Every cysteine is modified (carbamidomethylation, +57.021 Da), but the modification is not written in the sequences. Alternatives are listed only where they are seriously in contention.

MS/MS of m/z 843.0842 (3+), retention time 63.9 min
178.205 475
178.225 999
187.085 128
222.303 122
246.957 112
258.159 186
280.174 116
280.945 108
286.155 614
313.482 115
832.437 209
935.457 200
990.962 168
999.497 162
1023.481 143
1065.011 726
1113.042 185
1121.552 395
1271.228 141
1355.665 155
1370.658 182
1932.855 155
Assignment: VWIMQNETGISHDAIAQESK[+114.0429]R, probable
Modifications: a diglycine remnant of ubiquitin on K20 | Calculated monoisotopic mass: 2526.2285 Da | Precursor error: +0.9 ppm | Backbone bonds with an ion: 6 of 20 | Protein: Zinc finger CCCH domain-containing protein 7A (ZC3H7A, Q8IWR0) | Taxon: Homo sapiens | Precursor neutral mass: 2526.231 Da | Order taken from the database: V1-W2, N6-I10, S11-I15, A16-R21
Ions assigned: 258.159 [a2], 286.155 [b2], 832.437 [y6], 935.457 [y16²⁺], 990.962 [y17-NH3²⁺], 999.497 [y17²⁺], 1065.011 [y18²⁺], 1113.042 [y19-NH3²⁺], 1121.552 [y19²⁺], 1355.665 [y11]

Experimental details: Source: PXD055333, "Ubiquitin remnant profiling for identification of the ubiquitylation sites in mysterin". Species: Homo sapiens. Recorded for this sample: strain: HEK293T; material: cells; extract: K-ε-GG ubiquitin remnant peptide enrichment. The digestion used trypsin. The spectra come from Orbitrap Fusion Lumos, and fragmentation was by HCD.